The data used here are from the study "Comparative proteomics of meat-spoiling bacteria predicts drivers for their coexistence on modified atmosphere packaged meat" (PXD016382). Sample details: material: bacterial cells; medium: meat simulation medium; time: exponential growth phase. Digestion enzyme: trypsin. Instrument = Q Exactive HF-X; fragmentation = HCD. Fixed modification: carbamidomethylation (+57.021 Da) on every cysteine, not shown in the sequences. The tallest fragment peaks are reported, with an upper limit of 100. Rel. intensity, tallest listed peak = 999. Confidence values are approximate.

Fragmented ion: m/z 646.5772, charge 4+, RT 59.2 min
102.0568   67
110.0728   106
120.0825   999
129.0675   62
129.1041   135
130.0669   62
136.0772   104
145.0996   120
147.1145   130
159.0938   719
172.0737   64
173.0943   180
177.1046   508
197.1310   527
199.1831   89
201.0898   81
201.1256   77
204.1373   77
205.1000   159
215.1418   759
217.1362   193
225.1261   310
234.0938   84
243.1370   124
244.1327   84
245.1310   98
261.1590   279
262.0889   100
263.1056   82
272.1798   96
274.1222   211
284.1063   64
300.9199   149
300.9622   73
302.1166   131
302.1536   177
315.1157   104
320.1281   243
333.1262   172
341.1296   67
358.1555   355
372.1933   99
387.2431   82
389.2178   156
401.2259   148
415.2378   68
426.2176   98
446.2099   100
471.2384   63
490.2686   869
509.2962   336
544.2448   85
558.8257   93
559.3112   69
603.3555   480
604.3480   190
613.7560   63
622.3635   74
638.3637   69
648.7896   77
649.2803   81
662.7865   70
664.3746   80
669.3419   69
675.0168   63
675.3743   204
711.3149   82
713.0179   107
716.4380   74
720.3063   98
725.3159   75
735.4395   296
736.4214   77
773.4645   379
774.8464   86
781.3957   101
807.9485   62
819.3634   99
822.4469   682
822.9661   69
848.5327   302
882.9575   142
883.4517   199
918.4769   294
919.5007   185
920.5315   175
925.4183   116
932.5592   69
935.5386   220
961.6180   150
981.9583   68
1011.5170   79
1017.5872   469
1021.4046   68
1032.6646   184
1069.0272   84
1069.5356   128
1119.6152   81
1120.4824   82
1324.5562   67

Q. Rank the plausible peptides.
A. ELGFDWADQMHHVPFGLITQGGK 0.99

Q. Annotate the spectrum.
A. y1+ at 147.1145 | y2+ at 204.1373 | y3+ at 261.1590 | y4+ at 389.2178 | y5+ at 490.2686 | y6+ at 603.3555 | y7+ at 716.4380 | y8+ at 773.4645 | y9+ at 920.5315 | y10+ at 1017.5872 | y10++ at 509.2962 | y11++ at 558.8257 | y16++ at 882.9575 | y17++ at 918.4769 | y18++ at 1011.5170 | y19++ at 1069.0272 | y19+++ at 713.0179 | b2+ at 243.1370 | y1-H2O+ at 129.1041 | y3-NH3+ at 244.1327 | y4-NH3+ at 372.1933 | b2-H2O+ at 225.1261 | b5-H2O+ at 544.2448 | b12-H2O++ at 725.3159 | b13-H2O++ at 774.8464 | b16-H2O++ at 925.4183 | b17-H2O++ at 981.9583 | a1+ at 102.0568 | a2+ at 215.1418 | int(GF-CO) at 177.1046 | int(VP) at 197.1310 | int(GF) at 205.1000 | int(PF-CO) at 217.1362 | int(PF) at 245.1310 | int(FD) at 263.1056 | int(DW-CO) at 274.1222 | int(DW) at 302.1166 | int(PFG) at 302.1536 | int(GFD) at 320.1281 | int(VPFG) at 401.2259 | int(PFGL) at 415.2378 | H immonium at 110.0728 | F immonium at 120.0825 | W immonium at 159.0938 | y16++ isotope at 883.4517 | y19++ isotope at 1069.5356